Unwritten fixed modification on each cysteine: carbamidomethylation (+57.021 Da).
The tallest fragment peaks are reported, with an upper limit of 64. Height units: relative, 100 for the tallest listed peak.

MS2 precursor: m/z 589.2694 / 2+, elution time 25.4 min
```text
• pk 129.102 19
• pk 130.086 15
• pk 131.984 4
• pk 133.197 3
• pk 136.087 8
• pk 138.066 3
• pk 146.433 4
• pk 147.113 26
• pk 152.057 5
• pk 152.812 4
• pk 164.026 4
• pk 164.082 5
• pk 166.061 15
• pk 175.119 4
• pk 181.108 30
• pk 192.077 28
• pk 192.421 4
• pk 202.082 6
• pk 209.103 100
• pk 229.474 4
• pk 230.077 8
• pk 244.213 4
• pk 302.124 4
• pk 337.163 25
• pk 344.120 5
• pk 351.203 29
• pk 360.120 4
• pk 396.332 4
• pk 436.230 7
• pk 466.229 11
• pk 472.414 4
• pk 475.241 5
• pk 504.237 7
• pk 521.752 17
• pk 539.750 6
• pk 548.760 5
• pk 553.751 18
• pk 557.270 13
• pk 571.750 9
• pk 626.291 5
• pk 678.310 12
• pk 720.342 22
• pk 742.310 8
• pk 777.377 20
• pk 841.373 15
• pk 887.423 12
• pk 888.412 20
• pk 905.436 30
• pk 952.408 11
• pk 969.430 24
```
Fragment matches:
147.113: y1 +K
351.203: y3 +GF
466.229: y4 +D
742.310: y6 +M[+15.9949]E
841.373: y7 +V
969.430: y8 +Q
553.751: y9^2+ +H
209.103: b2 +AH
337.163: b3 +Q
436.230: b4 +V
129.102: y1-H2O
130.086: y1-NH3
678.310: y6-CH4SO
777.377: y7-CH4SO
905.436: y8-CH4SO
952.408: y8-NH3
521.752: y9-CH4SO^2+
181.108: a2
557.270: precursor-CH4SO^2+
Suggested sequence: AHQVM[+15.9949]EDGFK
ID confidence: 99%
Molecular formula: C50H76N14O17S
Theoretical neutral mass: 1176.5234 Da
Mass error: +0.8 ppm
Bonds covered: 7 of 9
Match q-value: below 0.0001
Order taken from the database: M5-E6, G8-F9

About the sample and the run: The sample under study is from Entamoeba histolytica HM-1:IMSS. The sample: strain: HM-1:IMSS; material: trophozoites; genotype: HA-EhRacM overexpression; treatment: DSP crosslinking; medium: BIS medium; extract: anti-HA co-immunoprecipitation eluate. Protease: trypsin. Source instrument: Orbitrap Fusion Lumos.